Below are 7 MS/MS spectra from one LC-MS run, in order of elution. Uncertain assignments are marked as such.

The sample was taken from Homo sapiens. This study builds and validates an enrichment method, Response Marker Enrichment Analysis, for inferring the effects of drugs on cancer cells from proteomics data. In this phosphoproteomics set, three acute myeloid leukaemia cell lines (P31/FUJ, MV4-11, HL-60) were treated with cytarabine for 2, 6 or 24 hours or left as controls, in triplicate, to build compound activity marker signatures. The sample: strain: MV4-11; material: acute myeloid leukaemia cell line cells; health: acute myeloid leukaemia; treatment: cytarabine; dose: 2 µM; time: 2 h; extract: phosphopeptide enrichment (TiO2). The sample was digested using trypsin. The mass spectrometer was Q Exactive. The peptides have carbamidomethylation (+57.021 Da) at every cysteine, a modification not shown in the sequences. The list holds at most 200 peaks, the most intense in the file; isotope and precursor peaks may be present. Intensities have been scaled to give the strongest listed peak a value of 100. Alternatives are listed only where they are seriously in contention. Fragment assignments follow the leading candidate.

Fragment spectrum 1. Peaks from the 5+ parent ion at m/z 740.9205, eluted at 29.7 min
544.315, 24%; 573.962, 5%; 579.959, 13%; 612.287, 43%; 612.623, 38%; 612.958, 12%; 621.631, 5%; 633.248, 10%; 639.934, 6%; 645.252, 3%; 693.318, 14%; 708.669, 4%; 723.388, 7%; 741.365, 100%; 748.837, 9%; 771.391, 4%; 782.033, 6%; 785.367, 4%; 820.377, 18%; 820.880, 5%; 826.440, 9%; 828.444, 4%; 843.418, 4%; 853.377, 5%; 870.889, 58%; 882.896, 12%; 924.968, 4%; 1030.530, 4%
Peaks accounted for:
693.318 y13++
723.388 y6
748.837 y14-H2O++
771.391 b15-H3PO4++
820.377 b15++
820.880 b15++ isotope
870.889 y16++
Match: KS(+79.97)SFNVSDVARPEAAGS(+79.97)PPEEGGCTEGTPAKDHR (prob. 15%); alternatively KSS(+79.97)FNVSDVARPEAAGS(+79.97)PPEEGGCTEGTPAKDHR (prob. 15%); alternatively KSSFNVS(+79.97)DVARPEAAGS(+79.97)PPEEGGCTEGTPAKDHR (prob. 15%)
Localization is not certain.

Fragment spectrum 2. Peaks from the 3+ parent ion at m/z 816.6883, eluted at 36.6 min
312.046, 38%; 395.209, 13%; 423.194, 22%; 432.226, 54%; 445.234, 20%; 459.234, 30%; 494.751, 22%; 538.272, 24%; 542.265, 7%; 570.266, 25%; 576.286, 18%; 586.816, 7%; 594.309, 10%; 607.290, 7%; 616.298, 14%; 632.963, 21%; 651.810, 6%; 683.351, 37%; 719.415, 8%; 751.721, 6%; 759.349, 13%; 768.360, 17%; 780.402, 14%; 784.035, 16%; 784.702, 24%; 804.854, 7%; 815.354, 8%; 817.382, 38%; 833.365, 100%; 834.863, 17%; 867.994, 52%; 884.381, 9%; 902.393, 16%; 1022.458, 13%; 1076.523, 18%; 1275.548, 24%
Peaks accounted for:
423.194 b4
432.226 y4
459.234 b8++
494.751 b9++
538.272 b10++
570.266 b5
576.286 y6
616.298 b12-H2O++
651.810 b13-H2O++
683.351 b6
759.349 b15-H3PO4++
780.402 b7
784.035 p-H3PO4+++
833.365 y8
902.393 y9-H3PO4
1275.548 y13-H3PO4
Match: DGLHFLPHASSSAQS(+79.97)PCGSPGMK (prob. 45%); alternatively DGLHFLPHASSS(+79.97)AQSPCGSPGMK (prob. 30%); alternatively DGLHFLPHASS(+79.97)SAQSPCGSPGMK (prob. 15%); alternatively DGLHFLPHAS(+79.97)SSAQSPCGSPGMK (prob. 5%)
Localization is not certain.
Source protein: Girdin (CCDC88A, Q3V6T2)
Organism: Homo sapiens

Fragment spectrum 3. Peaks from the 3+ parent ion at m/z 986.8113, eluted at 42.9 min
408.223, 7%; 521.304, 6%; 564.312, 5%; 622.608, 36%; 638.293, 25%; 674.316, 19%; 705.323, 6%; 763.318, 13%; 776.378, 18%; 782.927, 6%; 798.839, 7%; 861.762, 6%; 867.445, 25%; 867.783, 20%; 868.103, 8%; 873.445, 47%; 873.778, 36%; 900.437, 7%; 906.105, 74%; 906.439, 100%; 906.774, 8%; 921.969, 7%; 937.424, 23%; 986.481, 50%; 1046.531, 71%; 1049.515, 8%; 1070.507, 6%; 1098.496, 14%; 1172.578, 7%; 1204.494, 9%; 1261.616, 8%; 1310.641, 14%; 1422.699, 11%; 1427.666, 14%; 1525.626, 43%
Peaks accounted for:
408.223 int PPAAA
763.318 y14++
776.378 y7
798.839 y15++
906.105 y28+++
906.439 y28+++ isotope
906.774 y28+++ 2nd isotope
1049.515 y22-H3PO4++
1098.496 y22++
1204.494 y11
1261.616 y26++
1427.666 y14-H3PO4
1525.626 y14
Match: ELPPAAAIGATSLVAAPHSSSSS(+79.97)PSKDSSR (prob. 30%); alternatively ELPPAAAIGATSLVAAPHSSS(+79.97)SSPSKDSSR (prob. 5%); alternatively ELPPAAAIGATSLVAAPHSSSS(+79.97)SPSKDSSR (prob. 5%); alternatively ELPPAAAIGATSLVAAPHSS(+79.97)SSSPSKDSSR (prob. 5%)
Localization is not certain.

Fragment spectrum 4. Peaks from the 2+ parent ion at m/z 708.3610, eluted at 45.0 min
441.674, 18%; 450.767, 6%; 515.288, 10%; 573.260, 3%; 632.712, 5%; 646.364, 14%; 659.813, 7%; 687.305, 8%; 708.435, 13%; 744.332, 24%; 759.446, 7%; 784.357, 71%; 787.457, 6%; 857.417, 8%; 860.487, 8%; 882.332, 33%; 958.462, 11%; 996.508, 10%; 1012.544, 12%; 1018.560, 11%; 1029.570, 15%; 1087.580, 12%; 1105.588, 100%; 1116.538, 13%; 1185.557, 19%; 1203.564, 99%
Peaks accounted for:
687.305 y5
744.332 y6
759.446 y7-H3PO4
857.417 y7
860.487 y8-H3PO4
958.462 y8
1018.560 y10-H3PO4
1105.588 y11-H3PO4
1116.538 y10
1185.557 y11-H2O
1203.564 y11
Match: VISGTTLGYLS(+79.97)PK (prob. 99%)
PTMs: phosphorylation on S11
Mass error: -2.4 ppm
Explained intensity: 57%
Source protein: Double-stranded RNA-binding protein Staufen homolog 2 (STAU2, Q9NUL3)
Organism: Homo sapiens

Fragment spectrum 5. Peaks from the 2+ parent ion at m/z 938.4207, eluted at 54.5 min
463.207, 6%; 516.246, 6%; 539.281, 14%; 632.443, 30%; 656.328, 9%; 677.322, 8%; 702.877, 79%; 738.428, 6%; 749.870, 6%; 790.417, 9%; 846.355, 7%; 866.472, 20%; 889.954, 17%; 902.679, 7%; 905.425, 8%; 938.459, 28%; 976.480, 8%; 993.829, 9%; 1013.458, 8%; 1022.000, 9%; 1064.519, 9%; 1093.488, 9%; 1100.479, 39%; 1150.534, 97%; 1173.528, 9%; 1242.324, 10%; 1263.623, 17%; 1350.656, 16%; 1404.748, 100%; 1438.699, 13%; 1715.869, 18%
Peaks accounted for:
677.322 y5
790.417 y6
905.425 y7
976.480 y8
1150.534 y10
1263.623 y11
1350.656 y12
Match: LS(+79.97)ASSSISSADLFEEPR (prob. 35%); alternatively LSAS(+79.97)SSISSADLFEEPR (prob. 30%); alternatively LSASS(+79.97)SISSADLFEEPR (prob. 20%)
Localization is not certain.
Source protein: ADP-ribosylation factor GTPase-activating protein 3 (ARFGAP3, Q9NP61)
Organism: Homo sapiens

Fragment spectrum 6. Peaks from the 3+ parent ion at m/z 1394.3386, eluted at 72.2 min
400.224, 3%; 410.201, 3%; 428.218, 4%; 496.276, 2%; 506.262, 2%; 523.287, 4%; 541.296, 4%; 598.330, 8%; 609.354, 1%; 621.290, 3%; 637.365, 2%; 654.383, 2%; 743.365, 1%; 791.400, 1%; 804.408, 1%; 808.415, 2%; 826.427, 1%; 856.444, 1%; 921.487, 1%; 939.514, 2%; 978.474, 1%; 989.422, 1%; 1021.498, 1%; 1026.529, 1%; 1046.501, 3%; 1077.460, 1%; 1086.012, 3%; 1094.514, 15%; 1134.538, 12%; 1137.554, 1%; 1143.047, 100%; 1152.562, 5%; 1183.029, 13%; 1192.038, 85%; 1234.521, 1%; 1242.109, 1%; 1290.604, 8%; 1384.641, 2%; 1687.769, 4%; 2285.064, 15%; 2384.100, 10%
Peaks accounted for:
400.224 y3
410.201 b4-H2O
428.218 b4
506.262 int PPPVD
523.287 b5-H2O
541.296 b5
598.330 y5
621.290 int PPPVDD
654.383 b6
804.408 y7-H3PO4
808.415 b8-H2O
826.427 b8
939.514 b9
978.474 y9-H3PO4
989.422 y8
1094.514 y20-H3PO4++
1143.047 y21-H3PO4++
1183.029 y21-H2O++
1192.038 y21++
1234.521 y11
2285.064 y21-H3PO4
Match: EALNIIGDISTSTVSTPVPPPVDDTWLQSASSHS(+79.97)PTPQR (prob. 45%); alternatively EALNIIGDISTSTVSTPVPPPVDDTWLQSASS(+79.97)HSPTPQR (prob. 20%); alternatively EALNIIGDISTSTVSTPVPPPVDDTWLQSAS(+79.97)SHSPTPQR (prob. 20%)
Localization is not certain.
Source protein: Dynamin-2 (DNM2, P50570)
Organism: Homo sapiens

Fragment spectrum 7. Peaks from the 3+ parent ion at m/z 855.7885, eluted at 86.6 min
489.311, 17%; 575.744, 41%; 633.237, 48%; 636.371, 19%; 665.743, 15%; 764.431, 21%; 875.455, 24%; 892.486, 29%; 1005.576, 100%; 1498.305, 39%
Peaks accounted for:
489.311 y4
636.371 y5
764.431 y6
875.455 y7-NH3
892.486 y7
1005.576 y8
Match: AALSS(+79.97)QQQQQLALLLQQFQTLK (prob. 30%); alternatively AALS(+79.97)SQQQQQLALLLQQFQTLK (prob. 30%)
Localization is not certain.